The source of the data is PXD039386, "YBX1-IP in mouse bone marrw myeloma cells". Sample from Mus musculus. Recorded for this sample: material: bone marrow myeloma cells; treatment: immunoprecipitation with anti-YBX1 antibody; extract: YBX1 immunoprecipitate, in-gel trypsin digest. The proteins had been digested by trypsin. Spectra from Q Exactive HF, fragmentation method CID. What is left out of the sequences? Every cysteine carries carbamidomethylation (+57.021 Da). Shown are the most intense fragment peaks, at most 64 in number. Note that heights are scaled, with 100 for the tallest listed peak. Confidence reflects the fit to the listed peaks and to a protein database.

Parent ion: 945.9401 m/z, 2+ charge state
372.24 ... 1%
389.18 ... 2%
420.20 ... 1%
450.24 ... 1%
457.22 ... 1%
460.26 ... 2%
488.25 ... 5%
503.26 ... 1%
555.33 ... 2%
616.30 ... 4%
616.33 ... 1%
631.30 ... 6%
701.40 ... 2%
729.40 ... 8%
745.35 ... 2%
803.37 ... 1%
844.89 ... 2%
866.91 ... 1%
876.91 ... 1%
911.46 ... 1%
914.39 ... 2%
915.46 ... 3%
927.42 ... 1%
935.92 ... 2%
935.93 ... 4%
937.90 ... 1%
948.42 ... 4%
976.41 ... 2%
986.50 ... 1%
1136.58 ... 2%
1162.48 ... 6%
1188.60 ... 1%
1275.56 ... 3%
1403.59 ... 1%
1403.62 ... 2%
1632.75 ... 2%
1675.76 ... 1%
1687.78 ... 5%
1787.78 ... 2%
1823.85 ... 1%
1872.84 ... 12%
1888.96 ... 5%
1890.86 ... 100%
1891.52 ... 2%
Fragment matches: [(389.18, "b4"), (420.20, "y3"), (460.26, "a5"), (488.25, "b5"), (616.30, "b6"), (631.30, "y5"), (701.40, "a7"), (729.40, "b7"), (745.35, "y6"), (844.89, "y15-H2O^2"), (915.46, "b9"), (976.41, "y8"), (986.50, "b10"), (1162.48, "y10"), (1275.56, "y11"), (1403.62, "y12"), (1890.86, "precursor")]
Interpretation: SPFGVQIGEACNPNACR(+14.02) (confidence 85%)
Modified residues: methylation on R17 | Calculated monoisotopic mass: 1889.8513 Da | Precursor mass error: +7.6 ppm | Matched intensity: 71% | Backbone bonds with an ion: 9 of 16 | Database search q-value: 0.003 | Species: Mus musculus | Measured neutral mass: 1889.866 Da